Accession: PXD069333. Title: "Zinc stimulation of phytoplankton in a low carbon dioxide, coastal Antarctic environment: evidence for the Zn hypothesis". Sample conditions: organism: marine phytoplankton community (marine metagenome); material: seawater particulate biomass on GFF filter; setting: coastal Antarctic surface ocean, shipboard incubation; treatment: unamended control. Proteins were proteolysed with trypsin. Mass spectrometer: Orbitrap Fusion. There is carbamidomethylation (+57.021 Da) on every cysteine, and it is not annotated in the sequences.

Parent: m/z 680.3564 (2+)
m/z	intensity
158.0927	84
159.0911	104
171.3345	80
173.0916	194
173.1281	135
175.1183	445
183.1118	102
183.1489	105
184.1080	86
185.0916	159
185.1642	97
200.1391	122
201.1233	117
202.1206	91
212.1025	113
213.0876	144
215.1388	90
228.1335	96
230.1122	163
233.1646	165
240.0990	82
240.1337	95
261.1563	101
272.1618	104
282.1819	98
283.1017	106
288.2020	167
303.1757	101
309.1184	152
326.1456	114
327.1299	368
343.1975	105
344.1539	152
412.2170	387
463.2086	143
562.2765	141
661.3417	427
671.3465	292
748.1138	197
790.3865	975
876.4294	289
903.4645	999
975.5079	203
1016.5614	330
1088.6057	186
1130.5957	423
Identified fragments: y1 at 175.1183 | y2 at 303.1757 | y3 at 463.2086 | y4 at 562.2765 | y5 at 661.3417 | y6 at 790.3865 | y7 at 903.4645 | y8 at 1016.5614 | y9 at 1130.5957 | b2 at 230.1122 | b3 at 344.1539 | y1-NH3 at 158.0927 | b2-H2O at 212.1025 | b2-NH3 at 213.0876 | b3-H2O at 326.1456 | b3-NH3 at 327.1299 | a2 at 202.1206 | precursor-H2O^2 at 671.3465 | internal NI-CO at 200.1391 | internal NI at 228.1335
Interpretation: QTNIIEVVCQR
Match probability: 50%
Also possible: QTNLIEVVCQR [50%]
Mass alone cannot separate the I and L versions.
Precursor neutral mass: 1358.698 Da